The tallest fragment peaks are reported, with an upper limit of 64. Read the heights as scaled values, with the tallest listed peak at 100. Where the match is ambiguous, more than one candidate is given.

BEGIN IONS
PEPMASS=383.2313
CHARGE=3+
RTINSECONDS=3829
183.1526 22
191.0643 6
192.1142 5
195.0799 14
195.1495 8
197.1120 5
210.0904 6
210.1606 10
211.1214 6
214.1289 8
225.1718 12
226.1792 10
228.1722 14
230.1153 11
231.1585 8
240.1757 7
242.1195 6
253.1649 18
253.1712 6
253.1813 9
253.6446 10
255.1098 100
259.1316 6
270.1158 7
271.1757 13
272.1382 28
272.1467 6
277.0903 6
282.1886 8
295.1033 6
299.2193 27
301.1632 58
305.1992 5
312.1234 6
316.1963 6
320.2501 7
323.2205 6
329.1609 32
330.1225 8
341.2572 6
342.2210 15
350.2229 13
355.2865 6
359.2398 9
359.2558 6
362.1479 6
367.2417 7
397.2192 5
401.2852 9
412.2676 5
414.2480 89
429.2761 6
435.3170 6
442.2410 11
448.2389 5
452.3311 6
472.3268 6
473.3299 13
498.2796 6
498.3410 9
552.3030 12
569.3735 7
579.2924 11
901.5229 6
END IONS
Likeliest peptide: DRGIHPIRIA
Probability: 98%
Could also be: n/a
Mods: none
Molecular formula: C50H86N18O13
Theoretical neutral mass: 1146.6622 Da
Error: +8.6 ppm
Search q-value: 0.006
Annotation:
m/z 255.1098: b2-17
m/z 272.1382: b2
m/z 301.1632: a3
m/z 329.1609: b3
m/z 359.2398: y3
m/z 414.2480: a4
m/z 442.2410: b4
m/z 472.3268: y4
m/z 569.3735: y5
m/z 579.2924: b5

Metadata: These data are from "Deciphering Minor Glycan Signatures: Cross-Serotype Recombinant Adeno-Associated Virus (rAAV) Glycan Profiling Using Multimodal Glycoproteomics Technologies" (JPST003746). Sample conditions: organism: adeno-associated virus (recombinant vector); strain: AAV serotype 5; material: purified recombinant AAV vector preparation. The proteins underwent Asp-N digestion. Which instrument? timsTOF fleX MALDI-2.